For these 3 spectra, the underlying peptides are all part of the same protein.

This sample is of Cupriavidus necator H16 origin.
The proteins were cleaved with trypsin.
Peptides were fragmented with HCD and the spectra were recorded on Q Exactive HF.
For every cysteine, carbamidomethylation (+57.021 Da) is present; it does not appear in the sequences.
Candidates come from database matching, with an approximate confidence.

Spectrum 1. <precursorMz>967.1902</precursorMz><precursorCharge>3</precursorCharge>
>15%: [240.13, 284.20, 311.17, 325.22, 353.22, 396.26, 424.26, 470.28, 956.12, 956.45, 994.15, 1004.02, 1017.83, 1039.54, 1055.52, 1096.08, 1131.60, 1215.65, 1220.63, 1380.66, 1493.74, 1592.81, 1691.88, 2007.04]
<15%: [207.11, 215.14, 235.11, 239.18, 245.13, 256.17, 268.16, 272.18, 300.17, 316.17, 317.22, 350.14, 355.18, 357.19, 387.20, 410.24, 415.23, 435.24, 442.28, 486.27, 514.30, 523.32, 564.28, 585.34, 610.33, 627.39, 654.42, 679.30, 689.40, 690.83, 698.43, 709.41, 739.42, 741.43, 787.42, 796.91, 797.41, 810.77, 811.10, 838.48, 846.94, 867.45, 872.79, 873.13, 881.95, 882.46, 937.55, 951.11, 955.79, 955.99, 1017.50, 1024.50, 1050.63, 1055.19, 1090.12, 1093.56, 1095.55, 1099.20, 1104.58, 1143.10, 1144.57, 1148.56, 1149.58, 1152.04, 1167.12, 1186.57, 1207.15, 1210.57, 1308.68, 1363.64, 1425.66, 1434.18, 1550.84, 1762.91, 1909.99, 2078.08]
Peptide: GIIWPAAIAPFAVVICPVGYDRSEAVK [99%]
Interpreted peaks: {"internal-PAA": 240.13, "internal-PF": 245.13, "internal-AAI": 256.17, "internal-IW-28": 272.18, "b3": 284.20, "internal-IW": 300.17, "internal-APF": 316.17, "y3": 317.22, "internal-PAAI": 353.22, "internal-WPA": 355.18, "internal-APFA": 387.20, "internal-PFAV": 415.23, "internal-PAAIA": 424.26, "a4": 442.28, "b4": 470.28, "internal-PFAVV": 514.30, "internal-PFAVVI": 627.39, "y6": 689.40, "y12(2+)": 690.83, "b7": 709.41, "y14(2+)": 796.91, "y14(2+)+i": 797.41, "y24(3+)": 872.79, "y24(3+)+i": 873.13, "y16(2+)": 881.95, "y16(2+)+i": 882.46, "y18(2+)": 1004.02, "y19(2+)": 1039.54, "y20(2+)": 1096.08, "y21(2+)": 1131.60, "y22(2+)": 1167.12, "y23(2+)": 1215.65, "y11": 1220.63, "y24(2+)": 1308.68, "y12-17": 1363.64, "y12": 1380.66, "y13": 1493.74, "y14": 1592.81, "y15": 1691.88, "y16": 1762.91, "y17": 1909.99, "y18": 2007.04, "y19": 2078.08}

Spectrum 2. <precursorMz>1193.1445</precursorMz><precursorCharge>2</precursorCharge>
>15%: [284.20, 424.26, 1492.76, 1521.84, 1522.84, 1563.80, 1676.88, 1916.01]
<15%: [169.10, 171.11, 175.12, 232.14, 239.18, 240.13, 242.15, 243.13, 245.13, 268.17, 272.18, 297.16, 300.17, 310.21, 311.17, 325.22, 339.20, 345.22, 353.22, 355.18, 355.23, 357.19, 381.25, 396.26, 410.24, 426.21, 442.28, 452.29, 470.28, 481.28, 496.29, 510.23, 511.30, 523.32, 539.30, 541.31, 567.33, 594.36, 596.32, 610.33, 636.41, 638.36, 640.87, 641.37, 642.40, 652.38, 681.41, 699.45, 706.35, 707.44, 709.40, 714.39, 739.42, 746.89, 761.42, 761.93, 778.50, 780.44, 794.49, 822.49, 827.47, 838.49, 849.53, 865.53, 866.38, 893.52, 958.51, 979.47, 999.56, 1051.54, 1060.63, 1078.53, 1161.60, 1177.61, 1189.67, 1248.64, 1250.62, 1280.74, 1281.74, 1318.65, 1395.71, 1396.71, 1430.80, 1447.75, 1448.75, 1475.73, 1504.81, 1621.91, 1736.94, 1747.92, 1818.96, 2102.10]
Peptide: GIIWPAAIAPFAVVICPVGYDR [99%]
Interpreted peaks: {"internal-PA": 169.10, "b2": 171.11, "y1": 175.12, "internal-PAA": 240.13, "internal-IW-28": 272.18, "b3": 284.20, "internal-IW": 300.17, "internal-PAAI": 353.22, "internal-WPA": 355.18, "internal-PAAIA": 424.26, "internal-WPAA": 426.21, "a4": 442.28, "b4": 470.28, "y4": 510.23, "b5": 567.33, "b6": 638.36, "a7": 681.41, "y6": 706.35, "b7": 709.40, "y13(2+)": 746.89, "a8": 794.49, "b8": 822.49, "a9": 865.53, "y7": 866.38, "b9": 893.52, "y18(2+)": 958.51, "y8": 979.47, "y19(2+)": 1051.54, "y9": 1078.53, "y10": 1177.61, "y11": 1248.64, "y12": 1395.71, "y12+i": 1396.71, "y13-17": 1475.73, "y13": 1492.76, "y14": 1563.80, "y15": 1676.88, "y16": 1747.92, "y17": 1818.96, "y18": 1916.01, "y19": 2102.10}

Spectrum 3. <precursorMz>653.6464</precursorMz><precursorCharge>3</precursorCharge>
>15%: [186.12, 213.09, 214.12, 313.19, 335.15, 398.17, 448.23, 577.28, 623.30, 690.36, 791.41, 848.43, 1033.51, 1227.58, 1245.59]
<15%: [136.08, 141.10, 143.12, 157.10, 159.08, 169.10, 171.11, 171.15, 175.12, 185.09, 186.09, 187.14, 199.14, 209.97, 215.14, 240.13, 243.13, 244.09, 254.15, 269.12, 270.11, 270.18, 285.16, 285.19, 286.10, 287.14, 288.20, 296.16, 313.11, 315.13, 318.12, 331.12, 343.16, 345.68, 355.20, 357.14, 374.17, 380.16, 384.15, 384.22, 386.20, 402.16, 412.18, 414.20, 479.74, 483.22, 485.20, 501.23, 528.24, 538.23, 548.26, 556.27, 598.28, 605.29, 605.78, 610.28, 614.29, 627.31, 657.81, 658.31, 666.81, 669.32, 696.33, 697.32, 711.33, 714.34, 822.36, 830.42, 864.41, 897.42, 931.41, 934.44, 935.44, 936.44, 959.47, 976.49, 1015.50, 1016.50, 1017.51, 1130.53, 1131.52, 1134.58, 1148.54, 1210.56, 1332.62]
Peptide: NVVAGDASPDGQGTLEICR [99%]
Interpreted peaks: {"internal-VA-28": 143.12, "internal-SP-28": 157.10, "internal-AS": 159.08, "internal-VA": 171.11, "internal-VV-28": 171.15, "y1": 175.12, "internal-SP": 185.09, "internal-GQ": 186.09, "a2": 186.12, "internal-TL-28": 187.14, "internal-VV": 199.14, "internal-PD": 213.09, "b2": 214.12, "internal-TL": 215.14, "internal-LE": 243.13, "internal-AGD": 244.09, "internal-QGT-18": 269.12, "internal-PDG": 270.11, "internal-VVA": 270.18, "a3": 285.19, "internal-QGT": 287.14, "b3-17": 296.16, "b3": 313.19, "internal-AGDA": 315.13, "y2-17": 318.12, "internal-GDAS": 331.12, "y2": 335.15, "internal-VAGD": 343.16, "y5(2+)": 345.68, "internal-SPDG": 357.14, "b4": 384.22, "internal-PDGQ": 398.17, "y3": 448.23, "y8-18(2+)": 479.74, "b6": 556.27, "y4": 577.28, "b7-17": 610.28, "y11-18(2+)": 614.29, "y11(2+)": 623.30, "b7": 627.31, "y12-18(2+)": 657.81, "y12-18(2+)+i": 658.31, "y12(2+)": 666.81, "y5": 690.36, "b8-18": 696.33, "b8-17": 697.32, "b8": 714.34, "y6": 791.41, "y7-18": 830.42, "y7": 848.43, "y8-17": 959.47, "y8": 976.49, "y9-18": 1015.50, "y9": 1033.51, "y10-18": 1130.53, "y10-17": 1131.52, "y10": 1148.54, "y11-18": 1227.58, "y11": 1245.59, "y12": 1332.62}

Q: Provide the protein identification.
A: Proline--tRNA ligase (proS, Q0K6Q0).

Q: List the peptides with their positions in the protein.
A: NVVAGDASPDGQGTLEICR (390-408), GIIWPAAIAPFAVVICPVGYDR (465-486), GIIWPAAIAPFAVVICPVGYDRSEAVK (465-491).

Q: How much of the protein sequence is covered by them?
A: The sequence coverage is 46 of 573 residues, equal to 8%.